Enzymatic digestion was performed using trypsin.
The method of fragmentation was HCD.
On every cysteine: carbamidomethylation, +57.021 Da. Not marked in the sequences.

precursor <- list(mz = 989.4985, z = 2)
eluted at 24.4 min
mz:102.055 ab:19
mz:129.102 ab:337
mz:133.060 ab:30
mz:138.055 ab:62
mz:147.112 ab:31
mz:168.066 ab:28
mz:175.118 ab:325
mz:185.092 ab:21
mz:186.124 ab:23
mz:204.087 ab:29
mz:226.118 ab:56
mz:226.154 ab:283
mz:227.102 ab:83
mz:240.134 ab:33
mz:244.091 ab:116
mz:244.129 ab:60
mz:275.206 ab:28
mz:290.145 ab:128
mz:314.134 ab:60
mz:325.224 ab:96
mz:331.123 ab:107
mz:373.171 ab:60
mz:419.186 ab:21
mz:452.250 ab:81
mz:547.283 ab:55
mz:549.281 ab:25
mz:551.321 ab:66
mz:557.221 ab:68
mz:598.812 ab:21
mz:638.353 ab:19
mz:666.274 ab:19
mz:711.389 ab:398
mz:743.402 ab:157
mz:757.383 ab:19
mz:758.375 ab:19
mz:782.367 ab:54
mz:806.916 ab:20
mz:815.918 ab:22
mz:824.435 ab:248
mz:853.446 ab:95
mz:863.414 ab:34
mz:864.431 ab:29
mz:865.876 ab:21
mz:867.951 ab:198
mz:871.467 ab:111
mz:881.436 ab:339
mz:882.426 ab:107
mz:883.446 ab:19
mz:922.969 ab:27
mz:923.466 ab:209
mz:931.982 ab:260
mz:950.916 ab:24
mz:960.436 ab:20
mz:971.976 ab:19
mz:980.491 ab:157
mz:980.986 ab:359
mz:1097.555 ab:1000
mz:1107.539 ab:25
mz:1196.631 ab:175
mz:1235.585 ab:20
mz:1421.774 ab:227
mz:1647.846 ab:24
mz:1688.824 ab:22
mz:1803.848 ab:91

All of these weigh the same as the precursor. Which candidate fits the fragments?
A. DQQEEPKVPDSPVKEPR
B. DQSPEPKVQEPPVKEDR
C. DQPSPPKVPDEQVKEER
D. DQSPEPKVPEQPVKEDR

Choice D, DQSPEPKVPEQPVKEDR. Matched b and y ions per candidate: 5 for A, 23 for B, 5 for C and 25 for D.

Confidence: secure, 99%
Peak identities: 102.055 (E immonium) | 175.118 (y1) | 185.092 (internal-SP) | 226.118 (internal-QP) | 226.154 (internal-PK) | 227.102 (internal-PE) | 244.091 (b2) | 290.145 (y2) | 314.134 (internal-SPE) | 325.224 (internal-PKV) | 331.123 (b3) | 373.171 (internal-KED) | 419.186 (y3) | 452.250 (internal-PEPK) | 547.283 (y4) | 549.281 (y9 2+) | 551.321 (internal-PEPKV) | 557.221 (b5) | 598.812 (y10 2+) | 711.389 (y12 2+) | 743.402 (y6) | 782.367 (b7) | 815.918 (y14-NH3 2+) | 824.435 (y14 2+) | 853.446 (y7-H2O) | 863.414 (b8-H2O) | 867.951 (y15 2+) | 871.467 (y7) | 881.436 (b8) | 922.969 (y16-H2O 2+) | 923.466 (y16-NH3 2+) | 931.982 (y16 2+) | 980.491 (parent-H2O 2+) | 980.986 (parent-NH3 2+) | 1097.555 (y9) | 1107.539 (b10) | 1196.631 (y10) | 1235.585 (b11) | 1421.774 (y12) | 1647.846 (y14) | 1688.824 (b15) | 1803.848 (b16)